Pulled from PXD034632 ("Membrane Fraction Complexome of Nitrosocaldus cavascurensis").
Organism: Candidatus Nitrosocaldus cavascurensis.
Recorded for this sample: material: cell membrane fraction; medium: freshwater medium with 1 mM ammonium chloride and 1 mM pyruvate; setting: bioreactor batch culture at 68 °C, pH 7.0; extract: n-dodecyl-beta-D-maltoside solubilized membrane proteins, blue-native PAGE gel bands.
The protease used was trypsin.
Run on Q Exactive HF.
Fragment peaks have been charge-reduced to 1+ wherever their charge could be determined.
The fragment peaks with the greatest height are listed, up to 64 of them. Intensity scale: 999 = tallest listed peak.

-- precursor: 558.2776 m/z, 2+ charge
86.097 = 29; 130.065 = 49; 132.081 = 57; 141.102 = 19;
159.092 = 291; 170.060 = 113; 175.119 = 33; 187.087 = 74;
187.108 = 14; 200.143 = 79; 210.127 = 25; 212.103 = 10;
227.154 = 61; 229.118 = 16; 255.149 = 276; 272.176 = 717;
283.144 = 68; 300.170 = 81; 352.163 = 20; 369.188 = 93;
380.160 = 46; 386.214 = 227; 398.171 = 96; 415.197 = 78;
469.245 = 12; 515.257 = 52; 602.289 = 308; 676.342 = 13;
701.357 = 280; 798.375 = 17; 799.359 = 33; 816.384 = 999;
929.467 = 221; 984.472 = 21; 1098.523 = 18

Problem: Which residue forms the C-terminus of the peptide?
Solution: Residue: arginine (R).

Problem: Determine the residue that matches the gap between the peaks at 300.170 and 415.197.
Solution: Subtraction gives 115.027, which matches the residue mass of aspartate (D) (115.027).

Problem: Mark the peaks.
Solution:
m/z 175.119: y(1)
m/z 386.214: y(3)
m/z 515.257: y(4)
m/z 602.289: y(5)
m/z 701.357: y(6)
m/z 816.384: y(7)
m/z 929.467: y(8)
m/z 300.170: b(2)
m/z 415.197: b(3)
m/z 369.188: y(3)-NH3
m/z 798.375: y(7)-H2O
m/z 799.359: y(7)-NH3
m/z 272.176: a(2)
m/z 187.108: VS internal
m/z 212.103: PN internal
m/z 229.118: ID internal
m/z 86.097: L/I immonium
m/z 159.092: W immonium

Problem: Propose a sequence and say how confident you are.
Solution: WIDVSEPNR
Confidence in the match: 99%

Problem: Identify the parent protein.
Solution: Putative CorA-like transport protein (NCAV_1238, A0A2K5ARZ6), residues 27 to 35.

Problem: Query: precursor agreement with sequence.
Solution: The computed m/z is 558.2776; the error is therefore -0.1 ppm.

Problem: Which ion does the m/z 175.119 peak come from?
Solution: Peak m/z 175.119 -> y(1): the last residue (R), charge 1+.

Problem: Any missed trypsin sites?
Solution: Zero missed sites.